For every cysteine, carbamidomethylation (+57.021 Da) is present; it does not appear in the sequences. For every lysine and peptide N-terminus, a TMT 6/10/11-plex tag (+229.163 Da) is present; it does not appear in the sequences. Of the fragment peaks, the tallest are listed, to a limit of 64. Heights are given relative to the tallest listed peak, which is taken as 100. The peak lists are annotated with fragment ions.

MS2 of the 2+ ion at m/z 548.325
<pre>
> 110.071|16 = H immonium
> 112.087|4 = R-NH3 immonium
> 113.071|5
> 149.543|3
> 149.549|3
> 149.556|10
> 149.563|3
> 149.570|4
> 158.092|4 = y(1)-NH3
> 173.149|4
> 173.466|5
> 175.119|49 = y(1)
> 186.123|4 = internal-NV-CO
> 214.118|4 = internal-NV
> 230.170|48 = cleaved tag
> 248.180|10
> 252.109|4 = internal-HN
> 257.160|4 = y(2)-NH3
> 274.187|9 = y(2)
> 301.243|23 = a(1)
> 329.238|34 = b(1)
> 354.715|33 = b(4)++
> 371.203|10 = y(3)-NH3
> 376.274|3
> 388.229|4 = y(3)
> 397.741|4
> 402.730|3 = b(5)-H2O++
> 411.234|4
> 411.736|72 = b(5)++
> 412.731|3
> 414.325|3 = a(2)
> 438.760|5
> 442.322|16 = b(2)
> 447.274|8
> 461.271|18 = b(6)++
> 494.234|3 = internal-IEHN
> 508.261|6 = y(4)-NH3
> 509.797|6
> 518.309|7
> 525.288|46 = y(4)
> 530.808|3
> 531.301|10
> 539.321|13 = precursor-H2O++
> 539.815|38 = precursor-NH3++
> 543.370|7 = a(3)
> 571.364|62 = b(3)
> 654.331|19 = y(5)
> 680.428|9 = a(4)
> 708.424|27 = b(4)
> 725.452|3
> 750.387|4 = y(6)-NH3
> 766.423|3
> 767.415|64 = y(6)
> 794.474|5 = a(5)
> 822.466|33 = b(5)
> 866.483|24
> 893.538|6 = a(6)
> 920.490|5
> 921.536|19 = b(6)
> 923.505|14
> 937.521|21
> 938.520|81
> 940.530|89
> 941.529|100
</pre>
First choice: VIEHNVR (confidence 99%)
Modified residues: only the fixed ones
Calculated mass: 1094.6399 Da
Intensity explained: 62%
Bond coverage: 6 of 6
Protein: 26S proteasome regulatory subunit rpn5-like protein (CTHT_0014020, G0S1L4)
Location: 379-385
Taxon: Chaetomium thermophilum
Neutral mass: 1094.635 Da

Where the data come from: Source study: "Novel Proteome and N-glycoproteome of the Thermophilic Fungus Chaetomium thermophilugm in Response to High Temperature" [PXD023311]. Derived from Thermochaetoides thermophila. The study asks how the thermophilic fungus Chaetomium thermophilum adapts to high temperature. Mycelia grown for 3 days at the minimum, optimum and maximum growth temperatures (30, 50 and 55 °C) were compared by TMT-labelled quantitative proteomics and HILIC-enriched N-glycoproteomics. The sample: strain: CGMCC 3.17990; material: mycelium; medium: CCM medium; time: 3 days growth; temperature: 30, 50 and 55 °C mixed in one TMT set; fraction: 1. The enzyme used for digestion was trypsin. Peptides were fragmented with HCD and the spectra were recorded on Q Exactive Plus.